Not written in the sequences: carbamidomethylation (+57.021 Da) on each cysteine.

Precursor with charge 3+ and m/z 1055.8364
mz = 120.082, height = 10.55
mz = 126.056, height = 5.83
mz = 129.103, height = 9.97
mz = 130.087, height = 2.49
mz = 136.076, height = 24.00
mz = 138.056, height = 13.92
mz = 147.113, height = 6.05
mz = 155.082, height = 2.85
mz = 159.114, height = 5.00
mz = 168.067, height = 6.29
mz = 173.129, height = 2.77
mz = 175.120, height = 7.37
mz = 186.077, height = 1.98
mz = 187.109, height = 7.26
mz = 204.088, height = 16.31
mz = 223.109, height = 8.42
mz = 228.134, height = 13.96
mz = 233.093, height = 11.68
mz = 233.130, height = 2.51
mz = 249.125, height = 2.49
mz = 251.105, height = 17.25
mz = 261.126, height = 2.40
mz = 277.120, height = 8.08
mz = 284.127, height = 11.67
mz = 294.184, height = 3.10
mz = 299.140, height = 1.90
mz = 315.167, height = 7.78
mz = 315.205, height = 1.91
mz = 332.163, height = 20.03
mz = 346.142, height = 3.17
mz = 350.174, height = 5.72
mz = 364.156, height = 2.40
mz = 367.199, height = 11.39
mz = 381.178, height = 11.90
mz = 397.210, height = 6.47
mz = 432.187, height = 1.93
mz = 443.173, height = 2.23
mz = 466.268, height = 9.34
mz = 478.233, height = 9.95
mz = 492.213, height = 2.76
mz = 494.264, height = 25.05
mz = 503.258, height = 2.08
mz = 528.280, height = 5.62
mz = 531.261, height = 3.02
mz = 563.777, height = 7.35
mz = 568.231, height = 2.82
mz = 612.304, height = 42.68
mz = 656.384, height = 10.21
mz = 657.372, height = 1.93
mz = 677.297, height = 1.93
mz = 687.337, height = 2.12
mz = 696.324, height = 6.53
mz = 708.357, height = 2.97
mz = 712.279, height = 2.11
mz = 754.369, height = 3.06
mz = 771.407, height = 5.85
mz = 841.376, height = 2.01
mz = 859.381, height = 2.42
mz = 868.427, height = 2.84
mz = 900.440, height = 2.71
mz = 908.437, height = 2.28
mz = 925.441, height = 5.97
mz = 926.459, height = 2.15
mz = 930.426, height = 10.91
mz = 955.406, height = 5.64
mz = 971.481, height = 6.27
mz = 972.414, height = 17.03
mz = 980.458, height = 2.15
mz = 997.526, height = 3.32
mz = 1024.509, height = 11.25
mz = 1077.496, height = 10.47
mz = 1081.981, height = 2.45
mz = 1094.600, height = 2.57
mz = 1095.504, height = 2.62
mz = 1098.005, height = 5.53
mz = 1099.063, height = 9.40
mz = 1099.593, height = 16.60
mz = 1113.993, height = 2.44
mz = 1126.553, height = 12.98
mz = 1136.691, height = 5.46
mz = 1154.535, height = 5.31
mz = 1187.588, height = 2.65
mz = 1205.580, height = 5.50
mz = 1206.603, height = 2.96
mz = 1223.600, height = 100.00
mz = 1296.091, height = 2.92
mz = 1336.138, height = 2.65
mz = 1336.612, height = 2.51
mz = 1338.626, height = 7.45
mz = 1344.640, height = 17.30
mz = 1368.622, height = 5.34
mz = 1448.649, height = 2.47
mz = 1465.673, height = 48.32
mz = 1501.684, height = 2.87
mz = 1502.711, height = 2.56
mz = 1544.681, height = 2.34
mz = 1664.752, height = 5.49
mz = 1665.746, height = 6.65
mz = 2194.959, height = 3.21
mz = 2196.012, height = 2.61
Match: YSVQPPGEIPYNGVYYDPPEEDKYAFK (confident, 99%)
Modified residues: none; Molecular formula: C149H205N31O46; Monoisotopic mass: 3164.4655 Da; Precursor error: +6.9 ppm; Intensity explained: 62%; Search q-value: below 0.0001; Measured neutral mass: 3164.487 Da
Matched peaks:
  120.082 immonium F
  129.103 y1-H2O
  130.087 y1-NH3
  136.076 immonium Y
  147.113 y1
  155.082 int. PG
  159.114 int. SV-CO
  187.109 int. SV
  223.109 a2
  228.134 int. VQ
  233.093 b2-H2O
  233.130 int. PY-CO
  251.105 b2
  261.126 int. PY
  284.127 int. PGE
  294.184 y2
  315.167 int. SVQ
  332.163 b3-H2O
  350.174 b3
  381.178 int. PPGE
  397.210 int. PGEI
  432.187 int. PYNG
  478.233 b4
  494.264 int. PPGEI
  528.280 y4
  531.261 int. PYNGV
  563.777 y9++
  568.231 int. PPEED
  612.304 y10++
  656.384 y5
  696.324 int. PPEEDK
  754.369 y6-NH3
  771.407 y6
  841.376 b8-NH3
  900.440 y7
  971.481 b9
  1098.005 y18++
  1126.553 y9
  1154.535 y19++
  1205.580 y10-H2O
  1223.600 y10
  1296.091 y22++
  1336.138 y23-NH3++
  1338.626 y11
  1344.640 y23++
  1501.684 y12
  1664.752 y13
  1665.746 y13 isotope
  2194.959 y18

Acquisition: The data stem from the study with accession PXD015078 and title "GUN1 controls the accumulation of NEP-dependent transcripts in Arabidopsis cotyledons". The specimen is from Arabidopsis thaliana. Conditions of this sample: strain: Col-0; genotype: wild type; material: seedlings (cotyledons); treatment: none (no lincomycin); time: 6 days after sowing; extract: soluble protein fraction. Protease for the digest: trypsin. Recorded on Q Exactive.